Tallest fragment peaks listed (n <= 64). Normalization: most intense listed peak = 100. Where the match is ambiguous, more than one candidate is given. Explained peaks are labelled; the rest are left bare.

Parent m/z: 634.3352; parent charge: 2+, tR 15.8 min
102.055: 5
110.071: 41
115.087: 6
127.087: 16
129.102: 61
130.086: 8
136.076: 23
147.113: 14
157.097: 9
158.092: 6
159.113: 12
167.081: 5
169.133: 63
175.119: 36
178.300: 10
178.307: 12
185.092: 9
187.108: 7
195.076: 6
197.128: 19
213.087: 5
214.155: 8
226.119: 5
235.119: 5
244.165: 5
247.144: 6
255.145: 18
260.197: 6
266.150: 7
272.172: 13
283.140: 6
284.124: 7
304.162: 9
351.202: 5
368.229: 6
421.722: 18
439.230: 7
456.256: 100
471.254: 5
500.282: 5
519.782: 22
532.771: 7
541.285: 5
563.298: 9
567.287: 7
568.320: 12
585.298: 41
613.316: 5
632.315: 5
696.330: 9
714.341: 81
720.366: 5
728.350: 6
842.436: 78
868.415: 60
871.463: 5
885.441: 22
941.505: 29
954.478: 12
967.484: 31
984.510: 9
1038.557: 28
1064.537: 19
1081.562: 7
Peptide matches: unknown
Observed mass: 1266.656 Da

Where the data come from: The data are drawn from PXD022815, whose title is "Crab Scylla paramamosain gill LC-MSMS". Source species: Scylla paramamosain. Proteolytic enzyme: trypsin. Fragmentation: HCD; instrument: Orbitrap Fusion Lumos.